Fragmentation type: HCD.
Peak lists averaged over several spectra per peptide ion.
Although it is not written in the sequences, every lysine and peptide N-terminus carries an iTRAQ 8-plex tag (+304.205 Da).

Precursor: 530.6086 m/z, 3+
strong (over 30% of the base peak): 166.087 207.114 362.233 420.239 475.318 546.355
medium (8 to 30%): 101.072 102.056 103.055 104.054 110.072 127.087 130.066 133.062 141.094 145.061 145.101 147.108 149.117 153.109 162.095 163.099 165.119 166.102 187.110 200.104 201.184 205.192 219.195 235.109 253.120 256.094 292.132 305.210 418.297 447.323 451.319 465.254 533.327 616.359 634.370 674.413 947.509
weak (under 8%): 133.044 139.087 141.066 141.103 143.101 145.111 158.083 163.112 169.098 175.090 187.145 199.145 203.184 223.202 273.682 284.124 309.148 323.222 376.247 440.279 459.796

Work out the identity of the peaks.
166.09: y1 +F
253.12: y2 +S
362.23: b1 +G
475.32: b2 +L
546.36: b3 +A
674.41: b4 +Q
947.51: b7 +GTD
235.11: y2-H2O
292.13: y3-H2O
447.32: a2
145.06: internal GS
169.10: internal VS-H2O
187.11: internal VS
200.10: internal AQ
101.07: imm(Q)
305.21: whole tag

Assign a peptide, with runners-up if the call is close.
GLAQGTDVSFGSF
Chance of being right: 99%

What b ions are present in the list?
b1, b2, b3, b4 and b7.